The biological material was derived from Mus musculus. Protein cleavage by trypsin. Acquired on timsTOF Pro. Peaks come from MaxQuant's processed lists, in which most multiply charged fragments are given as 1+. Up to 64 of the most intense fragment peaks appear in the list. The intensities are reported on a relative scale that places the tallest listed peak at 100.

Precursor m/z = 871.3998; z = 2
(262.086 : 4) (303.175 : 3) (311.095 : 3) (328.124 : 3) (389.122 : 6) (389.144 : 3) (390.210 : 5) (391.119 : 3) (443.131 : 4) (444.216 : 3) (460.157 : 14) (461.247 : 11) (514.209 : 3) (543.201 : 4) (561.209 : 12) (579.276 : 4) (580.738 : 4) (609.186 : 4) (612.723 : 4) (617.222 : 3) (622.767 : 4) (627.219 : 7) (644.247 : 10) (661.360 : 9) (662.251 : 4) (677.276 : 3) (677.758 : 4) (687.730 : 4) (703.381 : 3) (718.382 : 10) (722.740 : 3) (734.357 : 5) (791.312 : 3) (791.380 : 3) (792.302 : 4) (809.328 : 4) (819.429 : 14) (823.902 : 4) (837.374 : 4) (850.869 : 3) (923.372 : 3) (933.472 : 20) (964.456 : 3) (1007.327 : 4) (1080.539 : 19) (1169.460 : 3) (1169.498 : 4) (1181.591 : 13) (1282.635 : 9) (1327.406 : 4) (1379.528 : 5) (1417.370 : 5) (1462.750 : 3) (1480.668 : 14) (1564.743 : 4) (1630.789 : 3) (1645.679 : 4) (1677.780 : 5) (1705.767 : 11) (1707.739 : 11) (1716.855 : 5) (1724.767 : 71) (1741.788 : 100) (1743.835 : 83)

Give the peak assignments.
1741.788 is parent, 933.472 is y9, 1080.539 is y10, 460.157 is b4, 819.429 is y8, 1181.591 is y11, 561.209 is b5, 461.247 is y4, 718.382 is y7, 644.247 is b6-H2O, 661.360 is y6, 1282.635 is y12, 389.122 is b3, 390.210 is y3, 734.357 is y14²⁺, 809.328 is b7, 1564.743 is y15-NH3, 792.302 is b7-NH3, 543.201 is b5-H2O, 443.131 is b4-NH3, 662.251 is b6, 303.175 is y2, 791.380 is y15²⁺, 791.312 is b7-H2O, 923.372 is b8, 444.216 is y4-NH3

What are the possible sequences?
#1 C(+57.02)NNATTFNTGSIASQR | 99%

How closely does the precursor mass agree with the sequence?
The m/z calculates to 871.3997, so the error is +0.1 ppm.

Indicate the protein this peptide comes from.
Protein cordon-bleu (Cobl, Q5NBX1), residues 636 to 651.

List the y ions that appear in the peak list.
y2, y3, y4, y6, y7, y8, y9, y10, y11, y12, y14 and y15.

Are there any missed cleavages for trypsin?
None.